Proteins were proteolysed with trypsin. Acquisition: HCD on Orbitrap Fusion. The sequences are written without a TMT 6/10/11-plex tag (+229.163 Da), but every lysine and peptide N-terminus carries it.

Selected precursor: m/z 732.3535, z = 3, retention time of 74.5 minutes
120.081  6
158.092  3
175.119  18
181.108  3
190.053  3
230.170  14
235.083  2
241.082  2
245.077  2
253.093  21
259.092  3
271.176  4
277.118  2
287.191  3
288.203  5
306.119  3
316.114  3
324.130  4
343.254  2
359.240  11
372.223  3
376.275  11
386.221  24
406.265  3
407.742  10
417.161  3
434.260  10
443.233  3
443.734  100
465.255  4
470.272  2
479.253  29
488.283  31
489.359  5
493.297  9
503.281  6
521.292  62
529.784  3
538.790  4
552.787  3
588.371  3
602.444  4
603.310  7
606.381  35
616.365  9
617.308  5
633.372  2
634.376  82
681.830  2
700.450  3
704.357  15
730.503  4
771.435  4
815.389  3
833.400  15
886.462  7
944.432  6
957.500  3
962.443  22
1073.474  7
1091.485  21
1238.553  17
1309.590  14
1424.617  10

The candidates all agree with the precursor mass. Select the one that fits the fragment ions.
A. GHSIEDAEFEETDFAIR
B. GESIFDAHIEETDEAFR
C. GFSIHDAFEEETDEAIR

C (GFSIHDAFEEETDEAIR).

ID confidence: high, 99%
Fragment assignments:
y1	175.12
y2	288.20
y3	359.24
y4	488.28
y5	603.31
y6	704.36
y7	833.40
y8	962.44
y9	1091.49
y10	1238.55
y11	1309.59
y12	1424.62
b1	287.19
b2	434.26
b3	521.29
b4	634.38
b5	771.44
b5++	386.22
b6	886.46
b6++	443.73
b7	957.50
b7++	479.25
b8++	552.79
b9++	617.31
b10++	681.83
y1-NH3	158.09
y2-NH3	271.18
y4-H2O	470.27
y7-H2O	815.39
y8-H2O	944.43
y9-H2O	1073.47
b3-H2O	503.28
b4-H2O	616.37
a2	406.27
a3	493.30
a4	606.38
internal EE-H2O	241.08
internal DE	245.08
internal HD	253.09
internal EE	259.09
internal FE	277.12
internal DEA	316.11
internal HDA	324.13
internal TDEA	417.16
Imm-F	120.08
intact tag	230.17